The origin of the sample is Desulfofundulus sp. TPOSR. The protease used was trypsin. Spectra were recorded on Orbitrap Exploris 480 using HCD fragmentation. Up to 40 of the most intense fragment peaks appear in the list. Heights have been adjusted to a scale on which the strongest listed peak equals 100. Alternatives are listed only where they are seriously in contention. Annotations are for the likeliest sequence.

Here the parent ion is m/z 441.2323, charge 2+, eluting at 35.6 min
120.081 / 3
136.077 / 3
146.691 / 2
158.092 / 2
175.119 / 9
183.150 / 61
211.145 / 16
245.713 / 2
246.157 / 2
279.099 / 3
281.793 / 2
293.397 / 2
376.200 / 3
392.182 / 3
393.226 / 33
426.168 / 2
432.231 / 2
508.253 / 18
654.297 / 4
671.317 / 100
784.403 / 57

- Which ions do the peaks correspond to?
  y1 (175.119) | y2 (246.157) | y3 (393.226) | y4 (508.253) | y5 (671.317) | y6 (784.403) | b2 (211.145) | y1-NH3 (158.092) | y3-NH3 (376.200) | y5-NH3 (654.297) | a2 (183.150) | internal YD (279.099) | internal LYD (392.182) | internal YDF (426.168) | Imm-F (120.081) | Imm-Y (136.077)

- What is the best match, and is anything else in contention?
  PLYDFAR (99%)

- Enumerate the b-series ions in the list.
  b2.